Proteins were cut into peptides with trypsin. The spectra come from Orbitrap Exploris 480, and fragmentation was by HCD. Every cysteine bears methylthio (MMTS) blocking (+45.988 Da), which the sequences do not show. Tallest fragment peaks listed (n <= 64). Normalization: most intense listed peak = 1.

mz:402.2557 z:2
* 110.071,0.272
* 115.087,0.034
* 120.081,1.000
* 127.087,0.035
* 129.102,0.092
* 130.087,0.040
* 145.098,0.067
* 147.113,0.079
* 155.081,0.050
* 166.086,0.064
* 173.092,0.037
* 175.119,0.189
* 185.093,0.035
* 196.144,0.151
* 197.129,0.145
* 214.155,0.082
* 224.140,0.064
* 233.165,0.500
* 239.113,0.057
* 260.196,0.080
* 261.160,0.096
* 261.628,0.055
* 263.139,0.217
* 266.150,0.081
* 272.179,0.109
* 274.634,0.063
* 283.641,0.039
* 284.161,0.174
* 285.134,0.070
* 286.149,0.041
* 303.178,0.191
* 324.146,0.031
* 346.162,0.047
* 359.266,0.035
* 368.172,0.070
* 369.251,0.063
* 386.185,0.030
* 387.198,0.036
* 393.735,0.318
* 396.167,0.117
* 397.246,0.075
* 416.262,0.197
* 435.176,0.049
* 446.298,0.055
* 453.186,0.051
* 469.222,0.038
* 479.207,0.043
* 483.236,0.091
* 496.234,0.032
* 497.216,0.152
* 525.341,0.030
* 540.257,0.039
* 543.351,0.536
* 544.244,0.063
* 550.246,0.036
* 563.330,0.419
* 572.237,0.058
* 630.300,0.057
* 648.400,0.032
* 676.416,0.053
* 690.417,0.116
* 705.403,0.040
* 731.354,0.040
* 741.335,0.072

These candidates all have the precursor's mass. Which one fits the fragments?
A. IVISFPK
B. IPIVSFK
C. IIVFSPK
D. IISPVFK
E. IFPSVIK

Option E. Matching the b and y ions to the spectrum gives 2 for A, 2 for B, 2 for C, 2 for D and 8 for E.

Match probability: 0.99
Fragment annotation:
147.113 → y1
260.196 → y2
359.266 → y3
446.298 → y4
543.351 → y5
272.179 → y5++
690.417 → y6
261.160 → b2
129.102 → y1-H2O
130.087 → y1-NH3
525.341 → y5-H2O
233.165 → a2
185.093 → int(PS)
266.150 → int(PSV-H2O)
284.161 → int(PSV)
397.246 → int(PSVI)
120.081 → immonium F